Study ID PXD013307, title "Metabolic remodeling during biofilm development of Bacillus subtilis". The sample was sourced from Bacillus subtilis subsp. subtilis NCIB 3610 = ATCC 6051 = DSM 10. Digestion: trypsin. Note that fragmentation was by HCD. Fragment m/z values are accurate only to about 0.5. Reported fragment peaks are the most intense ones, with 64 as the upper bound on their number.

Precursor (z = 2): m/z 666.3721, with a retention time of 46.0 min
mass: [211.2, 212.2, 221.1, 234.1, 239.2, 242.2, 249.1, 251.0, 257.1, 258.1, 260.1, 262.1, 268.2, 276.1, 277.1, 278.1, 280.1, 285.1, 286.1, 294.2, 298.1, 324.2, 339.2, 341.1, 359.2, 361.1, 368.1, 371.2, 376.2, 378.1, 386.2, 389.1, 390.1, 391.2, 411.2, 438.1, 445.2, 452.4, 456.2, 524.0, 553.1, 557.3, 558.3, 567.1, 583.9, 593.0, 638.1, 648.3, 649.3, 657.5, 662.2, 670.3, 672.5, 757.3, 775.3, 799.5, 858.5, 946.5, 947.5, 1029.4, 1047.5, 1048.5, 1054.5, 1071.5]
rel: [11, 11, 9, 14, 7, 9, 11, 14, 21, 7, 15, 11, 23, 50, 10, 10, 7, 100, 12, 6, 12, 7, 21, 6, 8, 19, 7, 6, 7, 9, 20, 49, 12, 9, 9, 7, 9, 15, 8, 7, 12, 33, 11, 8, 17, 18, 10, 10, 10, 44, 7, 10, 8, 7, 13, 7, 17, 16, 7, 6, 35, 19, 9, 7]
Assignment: FHTFEIPTVIK (0.99)
Mods: none | Molecular formula: C65H98N14O16 | Calculated mass: 1330.7285 Da | Explained intensity: 45% | Backbone bonds with an ion: 8 of 10 | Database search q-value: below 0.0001 | Protein's organism: Bacillus subtilis | Observed mass: 1330.730 Da | Stretches of unproven order: P7-T8, I10-K11
Marked peaks: y2-H2O 242.2, a2 257.1, y2 260.1, b2 285.1, y3-H2O 341.1, y3 359.2, b3-H2O 368.1, b3 386.2, y5 557.3, y5 M+1 558.3, y10^2+ 593.0, parent-H2O^2+ 657.5, b5 662.2, y6 670.3, b6-H2O 757.3, b6 775.3, y7 799.5, y8 946.5, y8 M+1 947.5, y9 1047.5, y9 M+1 1048.5, b9-H2O 1054.5